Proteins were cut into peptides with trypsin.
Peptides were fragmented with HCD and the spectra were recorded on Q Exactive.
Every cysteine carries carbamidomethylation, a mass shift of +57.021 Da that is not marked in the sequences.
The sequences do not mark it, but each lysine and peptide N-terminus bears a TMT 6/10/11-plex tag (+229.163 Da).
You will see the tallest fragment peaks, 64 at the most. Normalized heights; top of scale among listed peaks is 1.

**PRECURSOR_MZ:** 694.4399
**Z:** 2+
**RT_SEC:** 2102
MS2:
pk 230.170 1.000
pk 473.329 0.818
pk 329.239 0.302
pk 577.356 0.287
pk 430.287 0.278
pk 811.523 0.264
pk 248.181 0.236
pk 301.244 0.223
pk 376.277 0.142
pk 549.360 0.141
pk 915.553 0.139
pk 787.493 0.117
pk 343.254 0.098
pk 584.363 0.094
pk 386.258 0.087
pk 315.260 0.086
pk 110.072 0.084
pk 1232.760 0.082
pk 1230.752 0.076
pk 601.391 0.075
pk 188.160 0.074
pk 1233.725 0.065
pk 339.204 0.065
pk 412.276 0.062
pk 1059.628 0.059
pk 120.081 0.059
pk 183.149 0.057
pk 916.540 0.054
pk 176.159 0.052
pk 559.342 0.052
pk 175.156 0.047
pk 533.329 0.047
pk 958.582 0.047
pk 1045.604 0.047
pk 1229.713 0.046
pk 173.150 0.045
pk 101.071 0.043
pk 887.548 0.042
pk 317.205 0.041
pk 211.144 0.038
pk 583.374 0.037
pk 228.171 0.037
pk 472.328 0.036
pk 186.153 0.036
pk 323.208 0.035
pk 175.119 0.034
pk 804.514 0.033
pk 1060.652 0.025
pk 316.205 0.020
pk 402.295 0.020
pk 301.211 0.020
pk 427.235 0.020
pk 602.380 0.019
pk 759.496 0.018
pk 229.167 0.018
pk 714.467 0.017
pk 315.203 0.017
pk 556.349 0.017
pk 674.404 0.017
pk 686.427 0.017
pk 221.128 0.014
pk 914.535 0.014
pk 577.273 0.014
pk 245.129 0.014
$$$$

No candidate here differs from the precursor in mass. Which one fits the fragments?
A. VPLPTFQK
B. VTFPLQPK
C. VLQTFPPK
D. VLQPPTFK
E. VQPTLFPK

Answer: B (VTFPLQPK). Matched b and y ions by option: 3 for A, 12 for B, 5 for C, 3 for D and 5 for E.

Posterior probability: 0.99
Identified fragments: {"Q immonium": 101.071, "F immonium": 120.081, "internal-PL-CO": 183.149, "internal-PL": 211.144, "intact tag": 230.170, "internal-FP": 245.129, "a_1": 301.244, "b_1": 329.239, "internal-PLQ": 339.204, "y_1": 376.277, "a_2": 402.295, "b_2-H2O": 412.276, "b_2": 430.287, "y_2": 473.329, "a_3": 549.360, "b_3-H2O": 559.342, "b_3": 577.356, "y_3-H2O": 583.374, "y_3-NH3": 584.363, "y_3": 601.391, "b_4": 674.404, "y_4": 714.467, "a_5": 759.496, "b_5": 787.493, "y_5": 811.523, "b_6": 915.553, "y_6": 958.582}